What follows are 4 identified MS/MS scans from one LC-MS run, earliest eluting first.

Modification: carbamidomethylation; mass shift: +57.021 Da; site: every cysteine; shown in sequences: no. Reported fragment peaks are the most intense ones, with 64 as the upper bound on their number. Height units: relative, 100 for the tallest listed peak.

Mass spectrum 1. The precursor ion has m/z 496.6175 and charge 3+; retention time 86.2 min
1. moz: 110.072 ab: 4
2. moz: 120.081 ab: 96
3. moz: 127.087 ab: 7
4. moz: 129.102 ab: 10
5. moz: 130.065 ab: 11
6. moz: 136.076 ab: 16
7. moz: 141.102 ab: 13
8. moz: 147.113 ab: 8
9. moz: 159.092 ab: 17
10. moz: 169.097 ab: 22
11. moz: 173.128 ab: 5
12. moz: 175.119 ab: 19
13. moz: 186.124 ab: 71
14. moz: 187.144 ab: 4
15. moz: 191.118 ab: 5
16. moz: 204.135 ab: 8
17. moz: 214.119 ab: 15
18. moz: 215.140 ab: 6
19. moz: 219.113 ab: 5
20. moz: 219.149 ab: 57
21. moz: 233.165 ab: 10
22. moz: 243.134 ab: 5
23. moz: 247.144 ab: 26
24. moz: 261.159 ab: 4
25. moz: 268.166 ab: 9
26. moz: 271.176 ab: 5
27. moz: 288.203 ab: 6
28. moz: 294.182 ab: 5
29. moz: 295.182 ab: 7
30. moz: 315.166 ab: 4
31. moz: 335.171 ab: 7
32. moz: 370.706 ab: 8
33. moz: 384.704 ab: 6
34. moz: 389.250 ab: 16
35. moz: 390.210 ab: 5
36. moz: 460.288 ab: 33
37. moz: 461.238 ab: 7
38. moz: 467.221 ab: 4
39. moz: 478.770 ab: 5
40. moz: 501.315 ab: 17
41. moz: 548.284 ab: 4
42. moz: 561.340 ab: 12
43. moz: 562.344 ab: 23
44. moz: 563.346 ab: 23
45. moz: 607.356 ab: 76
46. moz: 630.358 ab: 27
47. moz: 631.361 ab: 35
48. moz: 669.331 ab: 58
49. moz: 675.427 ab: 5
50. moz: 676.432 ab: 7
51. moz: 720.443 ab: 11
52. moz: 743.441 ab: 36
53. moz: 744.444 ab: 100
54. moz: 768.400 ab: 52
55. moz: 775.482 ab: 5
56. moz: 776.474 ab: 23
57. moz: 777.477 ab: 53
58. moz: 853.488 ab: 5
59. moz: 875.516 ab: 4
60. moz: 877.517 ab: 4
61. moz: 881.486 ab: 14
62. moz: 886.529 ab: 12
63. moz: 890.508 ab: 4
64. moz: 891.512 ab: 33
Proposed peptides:
- TQRPADVIFATIR - very strong
Chemical formula: C66H110N20O19
Mass error: +3.4 ppm
Protein match: DNA replication licensing factor MCM7 (Mcm7, Q61881)
Species: Mus musculus
Residues whose order the peaks leave open: T1-D6
Fragment annotation:
1. moz: 110.072 ab: 4 assignment: unassigned
2. moz: 120.081 ab: 96 assignment: F immonium
3. moz: 127.087 ab: 7 assignment: unassigned
4. moz: 129.102 ab: 10 assignment: unassigned
5. moz: 130.065 ab: 11 assignment: unassigned
6. moz: 136.076 ab: 16 assignment: unassigned
7. moz: 141.102 ab: 13 assignment: unassigned
8. moz: 147.113 ab: 8 assignment: unassigned
9. moz: 159.092 ab: 17 assignment: unassigned
10. moz: 169.097 ab: 22 assignment: unassigned
11. moz: 173.128 ab: 5 assignment: unassigned
12. moz: 175.119 ab: 19 assignment: y1
13. moz: 186.124 ab: 71 assignment: y3-H2O 2+
14. moz: 187.144 ab: 4 assignment: unassigned
15. moz: 191.118 ab: 5 assignment: unassigned
16. moz: 204.135 ab: 8 assignment: unassigned
17. moz: 214.119 ab: 15 assignment: unassigned
18. moz: 215.140 ab: 6 assignment: unassigned
19. moz: 219.113 ab: 5 assignment: unassigned
20. moz: 219.149 ab: 57 assignment: unassigned
21. moz: 233.165 ab: 10 assignment: unassigned
22. moz: 243.134 ab: 5 assignment: unassigned
23. moz: 247.144 ab: 26 assignment: unassigned
24. moz: 261.159 ab: 4 assignment: unassigned
25. moz: 268.166 ab: 9 assignment: unassigned
26. moz: 271.176 ab: 5 assignment: y2-NH3
27. moz: 288.203 ab: 6 assignment: y2
28. moz: 294.182 ab: 5 assignment: unassigned
29. moz: 295.182 ab: 7 assignment: unassigned
30. moz: 315.166 ab: 4 assignment: unassigned
31. moz: 335.171 ab: 7 assignment: b6 2+
32. moz: 370.706 ab: 8 assignment: unassigned
33. moz: 384.704 ab: 6 assignment: b7 2+
34. moz: 389.250 ab: 16 assignment: y3
35. moz: 390.210 ab: 5 assignment: unassigned
36. moz: 460.288 ab: 33 assignment: y4
37. moz: 461.238 ab: 7 assignment: unassigned
38. moz: 467.221 ab: 4 assignment: unassigned
39. moz: 478.770 ab: 5 assignment: unassigned
40. moz: 501.315 ab: 17 assignment: unassigned
41. moz: 548.284 ab: 4 assignment: unassigned
42. moz: 561.340 ab: 12 assignment: unassigned
43. moz: 562.344 ab: 23 assignment: unassigned
44. moz: 563.346 ab: 23 assignment: unassigned
45. moz: 607.356 ab: 76 assignment: y5
46. moz: 630.358 ab: 27 assignment: unassigned
47. moz: 631.361 ab: 35 assignment: unassigned
48. moz: 669.331 ab: 58 assignment: b6
49. moz: 675.427 ab: 5 assignment: unassigned
50. moz: 676.432 ab: 7 assignment: unassigned
51. moz: 720.443 ab: 11 assignment: y6
52. moz: 743.441 ab: 36 assignment: unassigned
53. moz: 744.444 ab: 100 assignment: unassigned
54. moz: 768.400 ab: 52 assignment: b7
55. moz: 775.482 ab: 5 assignment: unassigned
56. moz: 776.474 ab: 23 assignment: unassigned
57. moz: 777.477 ab: 53 assignment: unassigned
58. moz: 853.488 ab: 5 assignment: a8
59. moz: 875.516 ab: 4 assignment: unassigned
60. moz: 877.517 ab: 4 assignment: unassigned
61. moz: 881.486 ab: 14 assignment: b8
62. moz: 886.529 ab: 12 assignment: unassigned
63. moz: 890.508 ab: 4 assignment: unassigned
64. moz: 891.512 ab: 33 assignment: unassigned
Probably co-isolated: VFLENVIR, 2+, precursor 495.30. Ions: b2 at 247.144, y4 at 501.315, y5 at 630.358, y6 at 743.441, y7 at 890.508

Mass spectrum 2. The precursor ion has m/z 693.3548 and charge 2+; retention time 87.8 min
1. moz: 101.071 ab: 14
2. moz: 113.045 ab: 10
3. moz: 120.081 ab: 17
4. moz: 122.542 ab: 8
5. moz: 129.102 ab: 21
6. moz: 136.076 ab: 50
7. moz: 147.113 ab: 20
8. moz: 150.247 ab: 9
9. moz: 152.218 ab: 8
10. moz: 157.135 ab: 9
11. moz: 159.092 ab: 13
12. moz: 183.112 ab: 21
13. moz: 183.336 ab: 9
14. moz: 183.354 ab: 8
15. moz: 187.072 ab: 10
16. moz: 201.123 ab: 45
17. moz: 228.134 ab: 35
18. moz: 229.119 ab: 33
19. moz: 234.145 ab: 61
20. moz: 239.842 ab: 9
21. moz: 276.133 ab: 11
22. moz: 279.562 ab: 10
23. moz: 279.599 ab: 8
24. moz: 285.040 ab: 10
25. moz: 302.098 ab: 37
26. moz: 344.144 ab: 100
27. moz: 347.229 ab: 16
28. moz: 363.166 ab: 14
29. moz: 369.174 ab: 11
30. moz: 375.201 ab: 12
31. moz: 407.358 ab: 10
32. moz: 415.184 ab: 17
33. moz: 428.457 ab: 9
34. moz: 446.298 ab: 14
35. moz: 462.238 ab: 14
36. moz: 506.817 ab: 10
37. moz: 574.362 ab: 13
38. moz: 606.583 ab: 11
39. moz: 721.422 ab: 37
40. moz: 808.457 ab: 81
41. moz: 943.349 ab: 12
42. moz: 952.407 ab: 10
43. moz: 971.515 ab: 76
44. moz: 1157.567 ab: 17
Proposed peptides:
- LDDAYSFQVISK - very strong
Chemical formula: C63H96N14O21
Mass error: +5.5 ppm
Protein match: HEAT repeat-containing protein 1 (Heatr1, G3X9B1)
Species: Mus musculus
Residues whose order the peaks leave open: L1-D2
Fragment annotation:
1. moz: 101.071 ab: 14 assignment: Q immonium
2. moz: 113.045 ab: 10 assignment: unassigned
3. moz: 120.081 ab: 17 assignment: F immonium
4. moz: 122.542 ab: 8 assignment: unassigned
5. moz: 129.102 ab: 21 assignment: y1-H2O
6. moz: 136.076 ab: 50 assignment: Y immonium
7. moz: 147.113 ab: 20 assignment: y1
8. moz: 150.247 ab: 9 assignment: unassigned
9. moz: 152.218 ab: 8 assignment: unassigned
10. moz: 157.135 ab: 9 assignment: unassigned
11. moz: 159.092 ab: 13 assignment: unassigned
12. moz: 183.112 ab: 21 assignment: unassigned
13. moz: 183.336 ab: 9 assignment: unassigned
14. moz: 183.354 ab: 8 assignment: unassigned
15. moz: 187.072 ab: 10 assignment: DA internal
16. moz: 201.123 ab: 45 assignment: a2
17. moz: 228.134 ab: 35 assignment: QV internal
18. moz: 229.119 ab: 33 assignment: b2
19. moz: 234.145 ab: 61 assignment: y2
20. moz: 239.842 ab: 9 assignment: unassigned
21. moz: 276.133 ab: 11 assignment: FQ internal
22. moz: 279.562 ab: 10 assignment: unassigned
23. moz: 279.599 ab: 8 assignment: unassigned
24. moz: 285.040 ab: 10 assignment: unassigned
25. moz: 302.098 ab: 37 assignment: DDA internal
26. moz: 344.144 ab: 100 assignment: b3
27. moz: 347.229 ab: 16 assignment: y3
28. moz: 363.166 ab: 14 assignment: SFQ internal
29. moz: 369.174 ab: 11 assignment: unassigned
30. moz: 375.201 ab: 12 assignment: FQV internal
31. moz: 407.358 ab: 10 assignment: unassigned
32. moz: 415.184 ab: 17 assignment: b4
33. moz: 428.457 ab: 9 assignment: unassigned
34. moz: 446.298 ab: 14 assignment: y4
35. moz: 462.238 ab: 14 assignment: SFQV internal
36. moz: 506.817 ab: 10 assignment: unassigned
37. moz: 574.362 ab: 13 assignment: y5
38. moz: 606.583 ab: 11 assignment: unassigned
39. moz: 721.422 ab: 37 assignment: y6
40. moz: 808.457 ab: 81 assignment: y7
41. moz: 943.349 ab: 12 assignment: unassigned
42. moz: 952.407 ab: 10 assignment: unassigned
43. moz: 971.515 ab: 76 assignment: y8
44. moz: 1157.567 ab: 17 assignment: y10

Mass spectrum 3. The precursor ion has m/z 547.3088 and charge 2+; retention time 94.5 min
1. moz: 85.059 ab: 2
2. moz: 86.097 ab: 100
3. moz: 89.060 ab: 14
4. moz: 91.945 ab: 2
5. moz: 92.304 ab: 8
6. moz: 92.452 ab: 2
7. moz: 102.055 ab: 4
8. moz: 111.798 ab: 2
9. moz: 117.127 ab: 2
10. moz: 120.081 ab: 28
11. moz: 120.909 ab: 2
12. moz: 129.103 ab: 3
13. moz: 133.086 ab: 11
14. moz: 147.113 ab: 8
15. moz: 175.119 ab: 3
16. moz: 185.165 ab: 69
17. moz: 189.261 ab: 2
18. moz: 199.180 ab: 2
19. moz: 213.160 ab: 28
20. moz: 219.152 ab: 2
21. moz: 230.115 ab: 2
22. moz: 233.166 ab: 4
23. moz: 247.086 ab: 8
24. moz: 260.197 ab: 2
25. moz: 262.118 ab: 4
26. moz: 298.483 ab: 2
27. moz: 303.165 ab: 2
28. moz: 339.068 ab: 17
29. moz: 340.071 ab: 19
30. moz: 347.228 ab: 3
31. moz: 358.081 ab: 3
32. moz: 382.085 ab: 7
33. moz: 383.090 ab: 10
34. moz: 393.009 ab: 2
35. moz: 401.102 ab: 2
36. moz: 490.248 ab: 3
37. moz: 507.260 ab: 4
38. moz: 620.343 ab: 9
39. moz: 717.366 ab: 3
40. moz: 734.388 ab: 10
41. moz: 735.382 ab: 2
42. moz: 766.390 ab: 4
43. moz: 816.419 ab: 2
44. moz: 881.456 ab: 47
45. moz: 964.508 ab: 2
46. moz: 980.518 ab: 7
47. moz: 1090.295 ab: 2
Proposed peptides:
- IVFNLCSLK - very strong
Chemical formula: C50H84N12O13S
Mass error: +2.6 ppm
Protein match: Gem-associated protein 5 (Gemin5, Q8BX17)
Species: Mus musculus
Residues whose order the peaks leave open: none
Fragment annotation:
1. moz: 85.059 ab: 2 assignment: unassigned
2. moz: 86.097 ab: 100 assignment: L/I immonium
3. moz: 89.060 ab: 14 assignment: unassigned
4. moz: 91.945 ab: 2 assignment: unassigned
5. moz: 92.304 ab: 8 assignment: unassigned
6. moz: 92.452 ab: 2 assignment: unassigned
7. moz: 102.055 ab: 4 assignment: unassigned
8. moz: 111.798 ab: 2 assignment: unassigned
9. moz: 117.127 ab: 2 assignment: unassigned
10. moz: 120.081 ab: 28 assignment: F immonium
11. moz: 120.909 ab: 2 assignment: unassigned
12. moz: 129.103 ab: 3 assignment: y1-H2O
13. moz: 133.086 ab: 11 assignment: unassigned
14. moz: 147.113 ab: 8 assignment: y1
15. moz: 175.119 ab: 3 assignment: unassigned
16. moz: 185.165 ab: 69 assignment: a2
17. moz: 189.261 ab: 2 assignment: unassigned
18. moz: 199.180 ab: 2 assignment: unassigned
19. moz: 213.160 ab: 28 assignment: b2
20. moz: 219.152 ab: 2 assignment: unassigned
21. moz: 230.115 ab: 2 assignment: unassigned
22. moz: 233.166 ab: 4 assignment: unassigned
23. moz: 247.086 ab: 8 assignment: unassigned
24. moz: 260.197 ab: 2 assignment: y2
25. moz: 262.118 ab: 4 assignment: FN internal
26. moz: 298.483 ab: 2 assignment: unassigned
27. moz: 303.165 ab: 2 assignment: unassigned
28. moz: 339.068 ab: 17 assignment: unassigned
29. moz: 340.071 ab: 19 assignment: unassigned
30. moz: 347.228 ab: 3 assignment: y3
31. moz: 358.081 ab: 3 assignment: unassigned
32. moz: 382.085 ab: 7 assignment: unassigned
33. moz: 383.090 ab: 10 assignment: unassigned
34. moz: 393.009 ab: 2 assignment: unassigned
35. moz: 401.102 ab: 2 assignment: unassigned
36. moz: 490.248 ab: 3 assignment: unassigned
37. moz: 507.260 ab: 4 assignment: y4
38. moz: 620.343 ab: 9 assignment: y5
39. moz: 717.366 ab: 3 assignment: y6-NH3
40. moz: 734.388 ab: 10 assignment: y6
41. moz: 735.382 ab: 2 assignment: unassigned
42. moz: 766.390 ab: 4 assignment: unassigned
43. moz: 816.419 ab: 2 assignment: b7-H2O
44. moz: 881.456 ab: 47 assignment: y7
45. moz: 964.508 ab: 2 assignment: unassigned
46. moz: 980.518 ab: 7 assignment: y8
47. moz: 1090.295 ab: 2 assignment: unassigned

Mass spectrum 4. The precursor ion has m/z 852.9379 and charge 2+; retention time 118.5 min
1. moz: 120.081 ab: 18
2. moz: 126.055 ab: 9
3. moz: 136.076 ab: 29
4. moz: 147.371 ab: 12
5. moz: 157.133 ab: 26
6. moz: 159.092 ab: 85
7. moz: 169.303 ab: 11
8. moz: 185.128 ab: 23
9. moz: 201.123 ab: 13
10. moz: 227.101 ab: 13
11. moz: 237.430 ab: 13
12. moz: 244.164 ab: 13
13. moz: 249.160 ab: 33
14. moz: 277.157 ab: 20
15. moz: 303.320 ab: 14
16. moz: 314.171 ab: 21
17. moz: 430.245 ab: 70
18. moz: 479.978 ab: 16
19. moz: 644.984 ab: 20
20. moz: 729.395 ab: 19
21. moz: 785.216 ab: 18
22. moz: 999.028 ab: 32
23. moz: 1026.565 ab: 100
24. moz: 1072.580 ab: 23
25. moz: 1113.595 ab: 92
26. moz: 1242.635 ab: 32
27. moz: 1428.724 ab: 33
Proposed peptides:
- YLWESPSLAVEPWK - strong
Chemical formula: C83H117N17O22
Mass error: +3.1 ppm
Protein match: Elongator complex protein 1 (Elp1, Q7TT37)
Species: Mus musculus
Residues whose order the peaks leave open: Y1-L2, P6-L8, A9-E11, P12-K14
Fragment annotation:
1. moz: 120.081 ab: 18 assignment: unassigned
2. moz: 126.055 ab: 9 assignment: unassigned
3. moz: 136.076 ab: 29 assignment: Y immonium
4. moz: 147.371 ab: 12 assignment: unassigned
5. moz: 157.133 ab: 26 assignment: LA-CO internal
6. moz: 159.092 ab: 85 assignment: W immonium
7. moz: 169.303 ab: 11 assignment: unassigned
8. moz: 185.128 ab: 23 assignment: LA internal
9. moz: 201.123 ab: 13 assignment: SL internal
10. moz: 227.101 ab: 13 assignment: unassigned
11. moz: 237.430 ab: 13 assignment: unassigned
12. moz: 244.164 ab: 13 assignment: unassigned
13. moz: 249.160 ab: 33 assignment: a2
14. moz: 277.157 ab: 20 assignment: b2
15. moz: 303.320 ab: 14 assignment: unassigned
16. moz: 314.171 ab: 21 assignment: unassigned
17. moz: 430.245 ab: 70 assignment: y3
18. moz: 479.978 ab: 16 assignment: unassigned
19. moz: 644.984 ab: 20 assignment: unassigned
20. moz: 729.395 ab: 19 assignment: y6
21. moz: 785.216 ab: 18 assignment: unassigned
22. moz: 999.028 ab: 32 assignment: unassigned
23. moz: 1026.565 ab: 100 assignment: y9
24. moz: 1072.580 ab: 23 assignment: unassigned
25. moz: 1113.595 ab: 92 assignment: y10
26. moz: 1242.635 ab: 32 assignment: y11
27. moz: 1428.724 ab: 33 assignment: y12

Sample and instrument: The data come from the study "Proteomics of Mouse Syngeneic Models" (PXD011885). Origin (species): Mus musculus. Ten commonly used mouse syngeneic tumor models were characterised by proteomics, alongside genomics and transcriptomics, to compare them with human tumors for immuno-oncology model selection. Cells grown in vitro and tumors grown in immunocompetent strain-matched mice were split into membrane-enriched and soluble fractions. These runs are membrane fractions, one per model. Conditions of this sample: strain: MC38; tumor type: colorectal cancer; extract: membrane-enriched fraction. The sample was digested using trypsin. MS/MS on Q Exactive, fragmentation by HCD.